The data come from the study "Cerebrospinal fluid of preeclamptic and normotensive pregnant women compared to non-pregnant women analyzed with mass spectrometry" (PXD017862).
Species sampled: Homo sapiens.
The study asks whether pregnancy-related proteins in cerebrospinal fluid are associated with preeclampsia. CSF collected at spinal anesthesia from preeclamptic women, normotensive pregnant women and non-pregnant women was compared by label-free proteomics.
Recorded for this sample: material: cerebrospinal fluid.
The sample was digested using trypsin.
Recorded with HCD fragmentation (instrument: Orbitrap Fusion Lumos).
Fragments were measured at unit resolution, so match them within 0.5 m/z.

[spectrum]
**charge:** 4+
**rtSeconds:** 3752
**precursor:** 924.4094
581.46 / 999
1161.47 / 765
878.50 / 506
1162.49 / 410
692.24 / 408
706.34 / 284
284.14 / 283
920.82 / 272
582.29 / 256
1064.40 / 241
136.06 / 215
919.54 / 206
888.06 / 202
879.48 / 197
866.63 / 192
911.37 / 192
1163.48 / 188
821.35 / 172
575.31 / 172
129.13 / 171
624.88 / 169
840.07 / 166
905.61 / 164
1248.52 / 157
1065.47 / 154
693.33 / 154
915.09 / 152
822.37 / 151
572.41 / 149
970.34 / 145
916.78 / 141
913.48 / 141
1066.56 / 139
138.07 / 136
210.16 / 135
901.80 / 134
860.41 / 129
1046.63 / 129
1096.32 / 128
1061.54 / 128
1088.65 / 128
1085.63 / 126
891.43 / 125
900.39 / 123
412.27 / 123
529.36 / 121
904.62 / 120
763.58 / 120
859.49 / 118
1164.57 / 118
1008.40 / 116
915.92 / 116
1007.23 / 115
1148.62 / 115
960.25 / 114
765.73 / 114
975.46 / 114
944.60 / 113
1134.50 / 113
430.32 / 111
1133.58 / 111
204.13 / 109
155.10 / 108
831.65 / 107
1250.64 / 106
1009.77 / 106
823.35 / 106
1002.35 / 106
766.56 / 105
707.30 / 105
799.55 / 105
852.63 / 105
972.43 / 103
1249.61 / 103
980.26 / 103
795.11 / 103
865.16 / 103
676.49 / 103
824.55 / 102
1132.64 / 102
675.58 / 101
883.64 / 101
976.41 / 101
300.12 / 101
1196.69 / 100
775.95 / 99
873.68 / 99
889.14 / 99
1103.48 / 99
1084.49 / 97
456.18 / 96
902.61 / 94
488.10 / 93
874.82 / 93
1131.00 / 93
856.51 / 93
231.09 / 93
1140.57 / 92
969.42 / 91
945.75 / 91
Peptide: ADDKVYPGEQYTYMLLATEEQ[Deamidated]SPGEGDGNC[Carbamidomethyl]VTR - 0.85
Formula: C156H236N40O60S2
Precursor error: -0.1 ppm
Share of listed intensity explained: 35%
Bonds covered: 11 of 32
Protein: Ceruloplasmin (CP, P00450)
Peak assignments: imm. Y (136.06), y11^2+ (581.46), b6 (692.24), b6 M+1 (693.33), y6 (706.34), y6 M+1 (707.30), y7 (821.35), y8 (878.50), y8 M+1 (879.48), b15^2+ (888.06), y17^2+ (904.62), b16^2+ (944.60), b9 (975.46), y10 (1064.40), y10 M+1 (1065.47), b10 (1103.48), y11 (1161.47), y11 M+1 (1162.49), y12 (1248.52), y12 M+1 (1249.61)